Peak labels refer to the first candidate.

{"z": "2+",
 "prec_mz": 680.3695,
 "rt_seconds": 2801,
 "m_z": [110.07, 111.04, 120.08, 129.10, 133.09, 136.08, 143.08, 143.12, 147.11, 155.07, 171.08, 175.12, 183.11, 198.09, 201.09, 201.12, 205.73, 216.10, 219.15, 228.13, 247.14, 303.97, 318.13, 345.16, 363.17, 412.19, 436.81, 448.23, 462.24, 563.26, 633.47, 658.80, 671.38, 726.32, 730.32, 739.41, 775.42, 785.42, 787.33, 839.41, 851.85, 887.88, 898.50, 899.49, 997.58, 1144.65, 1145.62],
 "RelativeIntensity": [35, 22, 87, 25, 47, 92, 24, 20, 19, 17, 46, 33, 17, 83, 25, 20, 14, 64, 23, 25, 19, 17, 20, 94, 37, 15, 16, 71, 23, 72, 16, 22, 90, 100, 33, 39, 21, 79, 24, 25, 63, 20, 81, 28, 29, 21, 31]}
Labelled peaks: 120.08 imm F, 129.10 y1-18, 147.11 y1, 198.09 b2-18, 216.10 b2, 345.16 b3-18, 363.17 b3, 412.19 int(PEGQ), 462.24 b4, 671.38 y6, 785.42 y7, 898.50 y8, 997.58 y9, 1144.65 y10
Suggested sequence: (cam)-GTFVINPEGQIK, probability 70% / something unlisted, probability 30%

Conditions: Peptides were produced with trypsin as the protease. The measurements used Q Exactive as the mass spectrometer and HCD for fragmentation.